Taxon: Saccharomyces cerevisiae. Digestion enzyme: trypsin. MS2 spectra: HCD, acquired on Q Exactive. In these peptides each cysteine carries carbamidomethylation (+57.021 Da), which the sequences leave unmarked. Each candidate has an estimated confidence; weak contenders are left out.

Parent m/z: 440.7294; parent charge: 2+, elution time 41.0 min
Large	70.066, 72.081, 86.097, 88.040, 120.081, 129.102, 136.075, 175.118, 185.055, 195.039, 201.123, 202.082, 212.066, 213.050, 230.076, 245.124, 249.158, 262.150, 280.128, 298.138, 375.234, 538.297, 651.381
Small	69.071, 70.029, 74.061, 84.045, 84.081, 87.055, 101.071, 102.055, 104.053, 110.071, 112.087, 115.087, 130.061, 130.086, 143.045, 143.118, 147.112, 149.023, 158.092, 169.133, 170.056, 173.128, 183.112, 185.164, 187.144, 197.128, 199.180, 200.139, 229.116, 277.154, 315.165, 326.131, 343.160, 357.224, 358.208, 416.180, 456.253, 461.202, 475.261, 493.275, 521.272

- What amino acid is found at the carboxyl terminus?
  Arginine, i.e. R.

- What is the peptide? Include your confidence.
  {"DNIYLSR": "near certain, 99%"}

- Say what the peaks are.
  86.10 = imm L/I; 87.06 = imm N; 88.04 = a1; 112.09 = imm R-NH3; 136.08 = imm Y; 158.09 = y1-NH3; 173.13 = int(LS-CO); 175.12 = y1; 183.11 = int(LS-H2O); 201.12 = int(LS); 202.08 = a2; 212.07 = b2-H2O; 213.05 = b2-NH3; 230.08 = b2; 245.12 = y2-NH3; 249.16 = int(IY-CO); 262.15 = y2; 277.15 = int(IY); 315.17 = a3; 326.13 = b3-NH3; 343.16 = b3; 357.22 = y3-H2O; 358.21 = y3-NH3; 375.23 = y3; 521.27 = y4-NH3; 538.30 = y4; 651.38 = y5

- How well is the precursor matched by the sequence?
  The error is -0.9 ppm, given a calculated m/z of 440.7298.